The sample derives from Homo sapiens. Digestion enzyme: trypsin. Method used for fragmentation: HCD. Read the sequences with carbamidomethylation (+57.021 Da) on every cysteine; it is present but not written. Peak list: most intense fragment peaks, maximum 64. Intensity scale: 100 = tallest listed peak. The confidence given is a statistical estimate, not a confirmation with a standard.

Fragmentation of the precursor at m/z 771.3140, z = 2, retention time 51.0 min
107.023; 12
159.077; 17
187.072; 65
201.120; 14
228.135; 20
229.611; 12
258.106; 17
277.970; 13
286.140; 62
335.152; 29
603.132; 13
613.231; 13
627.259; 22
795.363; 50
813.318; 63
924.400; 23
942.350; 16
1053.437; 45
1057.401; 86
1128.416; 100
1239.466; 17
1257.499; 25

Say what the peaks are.
335.152 → y2
627.259 → y4
813.318 → y6
942.350 → y7
1057.401 → y8
1128.416 → y9
187.072 → b2
286.140 → b3
1239.466 → y10-NH3
159.077 → a2
228.135 → internal VQ

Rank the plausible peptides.
N[+0.9840]AVQADEGEYECR [0.99]

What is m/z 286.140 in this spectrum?
What appears at m/z 286.140 is b3, namely the first 3 residues (NAV), charge 1+.

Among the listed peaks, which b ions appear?
b2 and b3.